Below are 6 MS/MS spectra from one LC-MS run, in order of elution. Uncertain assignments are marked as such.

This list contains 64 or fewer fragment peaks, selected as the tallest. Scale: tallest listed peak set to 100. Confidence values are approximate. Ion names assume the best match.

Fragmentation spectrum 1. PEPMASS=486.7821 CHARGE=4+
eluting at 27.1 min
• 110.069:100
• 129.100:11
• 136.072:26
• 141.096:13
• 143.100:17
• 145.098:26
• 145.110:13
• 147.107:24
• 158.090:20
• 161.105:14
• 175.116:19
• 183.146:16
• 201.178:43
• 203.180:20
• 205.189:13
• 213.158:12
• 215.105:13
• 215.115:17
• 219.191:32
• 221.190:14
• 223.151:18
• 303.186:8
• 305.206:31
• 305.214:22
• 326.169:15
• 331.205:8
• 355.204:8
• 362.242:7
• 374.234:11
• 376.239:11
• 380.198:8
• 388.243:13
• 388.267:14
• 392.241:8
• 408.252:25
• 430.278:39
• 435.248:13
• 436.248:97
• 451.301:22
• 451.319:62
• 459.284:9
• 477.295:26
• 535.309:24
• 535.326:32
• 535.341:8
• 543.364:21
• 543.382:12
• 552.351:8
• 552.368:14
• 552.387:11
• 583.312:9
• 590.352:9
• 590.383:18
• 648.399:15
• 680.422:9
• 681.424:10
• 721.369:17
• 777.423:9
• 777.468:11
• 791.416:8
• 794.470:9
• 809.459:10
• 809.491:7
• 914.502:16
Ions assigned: no ion series assigned
Hits: no reliable match

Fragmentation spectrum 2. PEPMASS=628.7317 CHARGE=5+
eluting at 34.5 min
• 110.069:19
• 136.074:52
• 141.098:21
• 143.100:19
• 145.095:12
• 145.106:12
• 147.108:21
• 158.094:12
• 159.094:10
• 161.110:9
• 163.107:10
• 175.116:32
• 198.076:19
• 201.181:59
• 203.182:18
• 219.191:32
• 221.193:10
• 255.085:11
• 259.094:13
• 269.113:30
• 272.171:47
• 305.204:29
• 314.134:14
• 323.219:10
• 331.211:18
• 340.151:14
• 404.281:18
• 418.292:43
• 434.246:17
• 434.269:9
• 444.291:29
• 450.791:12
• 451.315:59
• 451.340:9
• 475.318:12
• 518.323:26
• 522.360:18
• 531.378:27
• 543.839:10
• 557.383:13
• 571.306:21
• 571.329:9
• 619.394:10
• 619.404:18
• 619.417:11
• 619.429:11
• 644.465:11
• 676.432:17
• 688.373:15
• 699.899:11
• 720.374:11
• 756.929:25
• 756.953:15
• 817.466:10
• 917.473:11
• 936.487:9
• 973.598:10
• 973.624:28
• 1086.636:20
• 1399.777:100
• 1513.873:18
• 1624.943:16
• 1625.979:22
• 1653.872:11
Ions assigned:
- y1 +R, 175.116
- y3 +VG, 331.211
- y4 +L, 444.291
- y5 +I, 557.383
- b2 +[iTRAQ8plex]-EH, 571.306
- b4 +FV, 817.466
- y1-NH3, 158.094
- y8-NH3, 917.473
- imm(H), 110.069
Hits:
#1 [iTRAQ8plex]-EHFVGDK[iTRAQ8plex]DVQVLDDDDFILVGR (65%)

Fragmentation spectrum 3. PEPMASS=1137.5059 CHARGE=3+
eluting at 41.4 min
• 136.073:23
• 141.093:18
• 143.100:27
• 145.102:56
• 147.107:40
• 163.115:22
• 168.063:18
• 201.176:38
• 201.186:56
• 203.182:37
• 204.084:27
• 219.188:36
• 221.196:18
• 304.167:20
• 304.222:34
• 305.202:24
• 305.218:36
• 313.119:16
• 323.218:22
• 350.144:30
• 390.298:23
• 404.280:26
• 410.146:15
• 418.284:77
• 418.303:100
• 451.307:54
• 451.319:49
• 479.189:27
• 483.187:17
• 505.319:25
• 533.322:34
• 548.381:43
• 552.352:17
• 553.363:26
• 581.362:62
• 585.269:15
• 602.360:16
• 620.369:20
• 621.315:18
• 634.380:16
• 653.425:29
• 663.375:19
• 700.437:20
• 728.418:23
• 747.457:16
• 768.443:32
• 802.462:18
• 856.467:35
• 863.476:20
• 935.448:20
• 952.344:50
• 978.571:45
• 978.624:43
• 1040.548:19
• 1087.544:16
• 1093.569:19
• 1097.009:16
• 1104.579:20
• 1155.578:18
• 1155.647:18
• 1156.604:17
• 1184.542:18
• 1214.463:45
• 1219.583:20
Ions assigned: no ion series assigned
Hits: unassigned

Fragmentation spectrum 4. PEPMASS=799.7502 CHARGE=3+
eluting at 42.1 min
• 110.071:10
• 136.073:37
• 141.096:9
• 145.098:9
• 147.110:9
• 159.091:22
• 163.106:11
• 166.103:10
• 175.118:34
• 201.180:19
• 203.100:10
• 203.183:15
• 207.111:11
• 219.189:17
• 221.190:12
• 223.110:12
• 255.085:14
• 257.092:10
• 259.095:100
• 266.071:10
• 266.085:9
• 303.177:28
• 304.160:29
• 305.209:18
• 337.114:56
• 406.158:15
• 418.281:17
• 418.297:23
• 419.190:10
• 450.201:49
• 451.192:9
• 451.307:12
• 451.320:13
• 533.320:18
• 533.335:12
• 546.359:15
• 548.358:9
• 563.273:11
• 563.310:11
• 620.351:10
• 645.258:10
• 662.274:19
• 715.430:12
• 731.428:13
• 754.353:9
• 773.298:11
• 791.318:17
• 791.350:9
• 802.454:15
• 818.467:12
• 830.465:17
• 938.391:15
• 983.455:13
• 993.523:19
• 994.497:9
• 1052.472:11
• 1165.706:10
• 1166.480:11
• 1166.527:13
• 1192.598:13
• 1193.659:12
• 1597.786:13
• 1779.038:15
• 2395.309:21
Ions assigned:
- y1 +R, 175.118
- y2 +E, 304.160
- y9, 1193.659
- b2 +[iTRAQ8plex]-EV, 533.320
- a3, 620.351
- imm(H), 110.071
- intact tag, 305.209
Hits:
#1 [iTRAQ8plex]-EVDVADLGTQEHRILLER (60%)

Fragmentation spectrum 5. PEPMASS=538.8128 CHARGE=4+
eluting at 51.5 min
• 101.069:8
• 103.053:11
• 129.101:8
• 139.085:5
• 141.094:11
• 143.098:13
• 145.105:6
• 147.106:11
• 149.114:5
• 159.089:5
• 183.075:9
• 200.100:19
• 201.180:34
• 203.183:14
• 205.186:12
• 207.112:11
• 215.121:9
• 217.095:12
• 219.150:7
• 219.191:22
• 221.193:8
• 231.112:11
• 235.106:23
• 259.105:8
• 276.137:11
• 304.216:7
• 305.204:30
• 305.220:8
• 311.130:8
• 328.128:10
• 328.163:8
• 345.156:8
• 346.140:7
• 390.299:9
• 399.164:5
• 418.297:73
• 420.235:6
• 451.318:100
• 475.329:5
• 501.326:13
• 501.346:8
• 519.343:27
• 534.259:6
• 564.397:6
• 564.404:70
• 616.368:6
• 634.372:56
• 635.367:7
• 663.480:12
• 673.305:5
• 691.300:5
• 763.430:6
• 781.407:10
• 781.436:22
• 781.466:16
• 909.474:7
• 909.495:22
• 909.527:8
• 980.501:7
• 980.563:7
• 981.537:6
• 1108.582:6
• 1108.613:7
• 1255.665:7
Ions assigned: no ion series assigned
Hits: no peptide assigned

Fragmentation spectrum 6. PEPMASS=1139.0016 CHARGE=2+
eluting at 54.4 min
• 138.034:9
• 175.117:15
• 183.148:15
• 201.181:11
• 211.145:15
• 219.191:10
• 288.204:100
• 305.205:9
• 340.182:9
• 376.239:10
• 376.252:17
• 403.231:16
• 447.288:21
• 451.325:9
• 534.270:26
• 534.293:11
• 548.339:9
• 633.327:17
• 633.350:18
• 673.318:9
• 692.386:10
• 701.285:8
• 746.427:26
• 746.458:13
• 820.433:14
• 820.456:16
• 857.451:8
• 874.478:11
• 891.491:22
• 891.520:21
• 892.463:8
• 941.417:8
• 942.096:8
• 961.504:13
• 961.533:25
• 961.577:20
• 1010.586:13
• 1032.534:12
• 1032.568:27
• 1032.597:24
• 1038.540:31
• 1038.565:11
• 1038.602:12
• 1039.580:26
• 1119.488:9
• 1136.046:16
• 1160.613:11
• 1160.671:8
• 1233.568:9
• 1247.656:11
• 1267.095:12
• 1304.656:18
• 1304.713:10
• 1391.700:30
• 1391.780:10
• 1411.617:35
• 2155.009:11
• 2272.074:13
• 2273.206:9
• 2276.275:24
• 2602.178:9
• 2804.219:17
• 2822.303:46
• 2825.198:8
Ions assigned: no ion series assigned
Hits: no reliable match

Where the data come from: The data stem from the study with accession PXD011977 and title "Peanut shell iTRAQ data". The material is from Arachis hypogaea. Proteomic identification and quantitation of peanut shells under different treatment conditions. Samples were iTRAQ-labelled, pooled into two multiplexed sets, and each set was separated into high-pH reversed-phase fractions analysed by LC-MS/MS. iTRAQ-labelled peptides pooled, fractionated by high-pH (pH 9.8) reversed-phase HPLC on a Prominence system, fractions analysed on a TripleTOF 5600. Experimental condition: run type: fraction series; material: shell; extract: high-pH reversed-phase peptide fraction; itraq channels: mixed treatment conditions. The sample was digested using trypsin. Data were collected on TripleTOF 5600.